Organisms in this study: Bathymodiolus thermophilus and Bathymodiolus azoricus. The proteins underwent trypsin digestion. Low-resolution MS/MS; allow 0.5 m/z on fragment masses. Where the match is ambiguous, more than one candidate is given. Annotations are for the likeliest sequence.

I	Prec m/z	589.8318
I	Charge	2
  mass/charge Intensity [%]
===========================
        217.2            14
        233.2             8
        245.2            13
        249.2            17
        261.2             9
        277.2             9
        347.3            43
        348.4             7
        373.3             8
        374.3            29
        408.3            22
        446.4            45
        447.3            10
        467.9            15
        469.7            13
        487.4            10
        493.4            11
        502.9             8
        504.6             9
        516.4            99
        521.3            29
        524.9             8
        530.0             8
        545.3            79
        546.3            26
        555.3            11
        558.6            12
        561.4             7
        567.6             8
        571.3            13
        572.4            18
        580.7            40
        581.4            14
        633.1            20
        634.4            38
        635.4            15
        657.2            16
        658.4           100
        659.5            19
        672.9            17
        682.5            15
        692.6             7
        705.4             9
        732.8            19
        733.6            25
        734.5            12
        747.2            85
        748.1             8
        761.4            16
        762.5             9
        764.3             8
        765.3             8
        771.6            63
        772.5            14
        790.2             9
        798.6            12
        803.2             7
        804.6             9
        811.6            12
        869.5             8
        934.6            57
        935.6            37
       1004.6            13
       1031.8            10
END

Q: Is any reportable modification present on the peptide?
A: No modifications to list.

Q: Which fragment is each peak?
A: y(3) +GDR at 347.3, y(4) +V at 446.4, y(5) +V at 545.3, y(6) +L at 658.4, y(7) +L at 771.6, y(8) +Y at 934.6, y(8)^2+ at 467.9, y(9) +P at 1031.8, y(9)^2+ at 516.4, b(2) +FP at 245.2, b(3) +Y at 408.3, b(4) +L at 521.3, b(5) +L at 634.4, b(6) +V at 733.6, b(9) +VGD at 1004.6, a(2) at 217.2, a(4) at 493.4, prec-H2O^2+ at 580.7, y(4) isotope at 447.3, y(5) isotope at 546.3, b(5) isotope at 635.4, y(6) isotope at 659.5, b(6) isotope at 734.5, y(7) isotope at 772.5, y(8) isotope at 935.6

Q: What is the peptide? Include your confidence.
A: FPYLLVVGDR
Confidence in the match: 99%